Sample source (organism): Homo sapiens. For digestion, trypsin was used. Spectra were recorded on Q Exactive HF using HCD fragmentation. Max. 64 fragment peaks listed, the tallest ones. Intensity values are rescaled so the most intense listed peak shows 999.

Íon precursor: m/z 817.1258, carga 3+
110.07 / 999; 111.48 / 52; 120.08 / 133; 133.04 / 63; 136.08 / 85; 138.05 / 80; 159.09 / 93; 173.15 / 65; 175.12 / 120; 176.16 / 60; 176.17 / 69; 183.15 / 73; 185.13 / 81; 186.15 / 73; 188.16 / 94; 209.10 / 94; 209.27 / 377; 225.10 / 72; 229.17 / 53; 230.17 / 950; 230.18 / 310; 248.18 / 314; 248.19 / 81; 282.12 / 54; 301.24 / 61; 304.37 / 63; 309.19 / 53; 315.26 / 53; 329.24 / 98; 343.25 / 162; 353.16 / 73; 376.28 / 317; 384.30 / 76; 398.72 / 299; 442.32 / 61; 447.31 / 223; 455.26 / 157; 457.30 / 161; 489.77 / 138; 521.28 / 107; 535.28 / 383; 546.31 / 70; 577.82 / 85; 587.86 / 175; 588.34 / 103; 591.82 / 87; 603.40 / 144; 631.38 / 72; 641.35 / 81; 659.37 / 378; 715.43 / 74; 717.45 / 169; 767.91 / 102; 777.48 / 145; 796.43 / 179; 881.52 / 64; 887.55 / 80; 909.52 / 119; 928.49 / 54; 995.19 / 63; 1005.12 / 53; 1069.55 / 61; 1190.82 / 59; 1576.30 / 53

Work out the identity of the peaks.
110.07 = imm(H), 230.17 = intact tag, 535.28 = b7 2+, 659.37 = b4, 376.28 = y1, 398.72 = b5 2+, 447.31 = y2, 796.43 = b5, 717.45 = y5, 343.25 = b1, 457.30 = b2, 455.26 = b6 2+, 603.40 = y4, 909.52 = b6, 588.34 = b3, 209.10 = int AH, 591.82 = b8 2+, 641.35 = b9 2+, 887.55 = y7, 353.16 = int GSHA, 631.38 = a4, 225.10 = int SH, 881.52 = a6, 133.04 = imm(C(cam)), 1069.55 = b7, 282.12 = int GSH, 315.26 = a1

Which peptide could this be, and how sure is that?
(tmt)-INMAHLC(cam)IVGSHAVNGVAK(tmt)
Confidence in the match: 99%